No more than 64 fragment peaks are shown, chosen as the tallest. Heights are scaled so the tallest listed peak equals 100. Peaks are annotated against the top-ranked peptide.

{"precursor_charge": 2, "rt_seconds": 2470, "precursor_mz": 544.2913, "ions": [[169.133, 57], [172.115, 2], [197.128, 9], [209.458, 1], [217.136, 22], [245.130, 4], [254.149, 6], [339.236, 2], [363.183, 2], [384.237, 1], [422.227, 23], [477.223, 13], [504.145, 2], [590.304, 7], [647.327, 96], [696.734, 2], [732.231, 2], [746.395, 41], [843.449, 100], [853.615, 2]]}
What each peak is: 363.183 y3 +MGR, 477.223 y4 +N, 590.304 y5 +I, 647.327 y6 +G, 746.395 y7 +V, 843.449 y8 +P, 422.227 y8(2+), 245.130 b2 +IM, 217.136 a2, 169.133 int(PV-28), 197.128 int(PV), 254.149 int(PVG)
Putative IDs:
1) IMPVGINMGR	almost certain, 99%
Modified residues: none; Molecular formula: C46H82N14O12S2; Theoretical neutral mass: 1086.5678 Da; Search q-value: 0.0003

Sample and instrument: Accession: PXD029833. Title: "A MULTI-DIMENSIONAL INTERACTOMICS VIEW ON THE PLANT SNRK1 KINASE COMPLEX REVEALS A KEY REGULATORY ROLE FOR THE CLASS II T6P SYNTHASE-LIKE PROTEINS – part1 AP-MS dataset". Organism: Arabidopsis thaliana. Enzyme: trypsin.